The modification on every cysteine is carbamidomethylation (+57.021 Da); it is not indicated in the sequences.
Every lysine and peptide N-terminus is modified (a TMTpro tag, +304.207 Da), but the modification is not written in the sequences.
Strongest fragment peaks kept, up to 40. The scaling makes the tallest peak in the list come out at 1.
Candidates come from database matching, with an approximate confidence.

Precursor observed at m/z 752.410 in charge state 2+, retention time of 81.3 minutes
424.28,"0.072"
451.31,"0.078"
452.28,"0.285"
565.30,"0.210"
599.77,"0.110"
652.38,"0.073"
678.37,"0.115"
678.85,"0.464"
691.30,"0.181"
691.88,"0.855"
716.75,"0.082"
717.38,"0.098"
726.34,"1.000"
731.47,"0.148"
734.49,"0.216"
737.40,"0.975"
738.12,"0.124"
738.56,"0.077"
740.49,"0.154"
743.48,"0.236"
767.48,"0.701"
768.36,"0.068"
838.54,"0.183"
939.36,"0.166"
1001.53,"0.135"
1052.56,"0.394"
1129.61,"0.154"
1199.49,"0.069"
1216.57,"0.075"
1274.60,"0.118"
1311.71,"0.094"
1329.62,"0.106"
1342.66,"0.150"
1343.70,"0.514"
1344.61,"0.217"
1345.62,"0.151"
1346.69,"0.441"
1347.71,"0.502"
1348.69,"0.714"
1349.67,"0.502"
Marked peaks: 424.28 -> a1, 452.28 -> b1, 565.30 -> b2, 652.38 -> b3, 737.40 -> y6, 743.48 -> precursor-18^2+, 767.48 -> b4, 768.36 -> b4 isotope, 838.54 -> b5, 939.36 -> y8, 1001.53 -> b6, 1052.56 -> y9, 1129.61 -> b7, 1199.49 -> b8-17, 1216.57 -> b8, 1311.71 -> b9-18, 1329.62 -> b9
Leading candidate: FLSDAYQSLR
Probability: 99%
Next best: nothing close
Modifications: only the fixed ones; Elemental formula: C62[13C]7H107N15[15N]2O20; Calculated monoisotopic mass: 1502.8054 Da; Explained intensity: 36%; Backbone bonds with an ion: 9 of 9; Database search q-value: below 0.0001; Taxon: Streptomyces formicae

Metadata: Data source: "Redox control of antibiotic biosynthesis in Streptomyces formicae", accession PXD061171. The sample was sourced from Streptomyces formicae. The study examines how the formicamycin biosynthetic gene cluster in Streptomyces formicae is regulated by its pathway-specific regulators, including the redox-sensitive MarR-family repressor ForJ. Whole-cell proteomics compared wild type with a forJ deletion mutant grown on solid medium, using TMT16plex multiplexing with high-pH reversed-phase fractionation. Conditions of this sample: material: whole-cell biomass; medium: SFM agar; time: 5 days growth. The protease used was trypsin. Spectra were recorded on Orbitrap Eclipse using CID fragmentation. Fragment tolerance: 0.5 m/z.